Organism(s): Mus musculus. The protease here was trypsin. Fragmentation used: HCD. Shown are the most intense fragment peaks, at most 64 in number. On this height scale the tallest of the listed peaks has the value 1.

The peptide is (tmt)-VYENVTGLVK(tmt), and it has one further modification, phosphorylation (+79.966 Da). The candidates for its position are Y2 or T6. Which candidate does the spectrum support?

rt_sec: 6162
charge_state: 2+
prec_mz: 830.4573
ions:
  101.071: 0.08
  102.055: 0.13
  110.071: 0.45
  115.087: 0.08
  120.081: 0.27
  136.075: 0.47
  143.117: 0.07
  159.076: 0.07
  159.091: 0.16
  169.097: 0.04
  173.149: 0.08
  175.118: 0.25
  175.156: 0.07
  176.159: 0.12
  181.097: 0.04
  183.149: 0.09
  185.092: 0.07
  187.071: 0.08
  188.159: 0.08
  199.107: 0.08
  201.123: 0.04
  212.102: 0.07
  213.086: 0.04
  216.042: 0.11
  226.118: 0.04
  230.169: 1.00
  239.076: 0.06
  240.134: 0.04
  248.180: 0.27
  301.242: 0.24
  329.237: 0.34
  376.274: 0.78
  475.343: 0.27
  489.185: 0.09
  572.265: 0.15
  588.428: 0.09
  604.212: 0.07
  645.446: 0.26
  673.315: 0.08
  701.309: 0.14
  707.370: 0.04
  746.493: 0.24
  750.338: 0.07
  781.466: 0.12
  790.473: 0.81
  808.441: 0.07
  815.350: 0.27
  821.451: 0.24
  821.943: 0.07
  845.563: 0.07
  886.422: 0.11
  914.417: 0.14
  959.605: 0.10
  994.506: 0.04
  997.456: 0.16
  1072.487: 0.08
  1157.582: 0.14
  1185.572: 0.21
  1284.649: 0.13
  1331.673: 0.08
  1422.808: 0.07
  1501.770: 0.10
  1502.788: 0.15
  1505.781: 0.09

The modified site is Y2, giving (tmt)-VY(ph)ENVTGLVK(tmt). Supporting ion data: b2 at 572.265, y5 at 746.493 and b4 at 815.350. Fit: Y2, not T6.

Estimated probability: 99%
Annotated peaks:
376.274 y1
475.343 y2
588.428 y3
645.446 y4
746.493 y5
845.563 y6
959.605 y7
1331.673 y9
329.237 b1
572.265 b2
701.309 b3
815.350 b4
914.417 b5
1072.487 b7
1185.572 b8
1284.649 b9
997.456 b6-H2O
301.242 a1
673.315 a3
886.422 a5
1157.582 a8
781.466 p-H3PO4++
821.451 p-H2O++
821.943 p-NH3++
159.076 TG internal
201.123 VT internal
102.055 Imm-E
136.075 Imm-Y
216.042 Imm-Y(ph)
230.169 intact tag